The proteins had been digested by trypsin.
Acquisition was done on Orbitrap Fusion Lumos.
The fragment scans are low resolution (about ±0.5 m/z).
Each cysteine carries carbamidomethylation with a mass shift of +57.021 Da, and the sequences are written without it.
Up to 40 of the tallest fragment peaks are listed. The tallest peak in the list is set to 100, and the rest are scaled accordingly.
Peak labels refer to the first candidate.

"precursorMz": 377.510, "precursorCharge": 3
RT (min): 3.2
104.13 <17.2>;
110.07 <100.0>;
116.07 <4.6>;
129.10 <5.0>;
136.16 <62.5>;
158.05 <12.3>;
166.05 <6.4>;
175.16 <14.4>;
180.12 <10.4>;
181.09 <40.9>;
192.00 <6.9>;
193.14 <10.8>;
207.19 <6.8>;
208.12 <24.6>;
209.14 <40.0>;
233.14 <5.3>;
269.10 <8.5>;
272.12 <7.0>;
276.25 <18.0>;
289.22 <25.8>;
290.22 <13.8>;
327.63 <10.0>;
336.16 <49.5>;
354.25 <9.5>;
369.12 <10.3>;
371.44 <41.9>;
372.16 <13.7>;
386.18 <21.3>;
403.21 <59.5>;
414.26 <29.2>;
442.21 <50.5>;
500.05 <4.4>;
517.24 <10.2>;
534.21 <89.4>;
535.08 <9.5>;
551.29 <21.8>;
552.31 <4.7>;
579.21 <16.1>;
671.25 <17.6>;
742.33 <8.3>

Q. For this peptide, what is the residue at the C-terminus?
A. Residue: arginine (R).

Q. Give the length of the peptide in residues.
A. Length: 10 residues.

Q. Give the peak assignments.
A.
- y(1) +R, 175.16
- y(3) +GG, 289.22
- y(4) +N, 403.21
- y(5) +M, 534.21
- y(6) +H, 671.25
- y(6)++, 336.16
- y(7) +A, 742.33
- y(1)-NH3, 158.05
- y(3)-NH3, 272.12
- y(4)-NH3, 386.18
- y(5)-NH3, 517.24
- b(2)-H2O, 208.12
- b(2)-NH3, 209.14
- b(4)-H2O, 442.21
- b(3)-NH3 or y(7)++, 372.16
- imm M, 104.13
- imm H, 110.07
- imm Y, 136.16
- y(5) M+1, 535.08

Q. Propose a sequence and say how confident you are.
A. QPYAHMNGGR
ID confidence: 0.99
Runners-up: nothing close

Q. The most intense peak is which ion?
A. The ion observed at m/z 110.07 is imm H. It represents the immonium ion of histidine.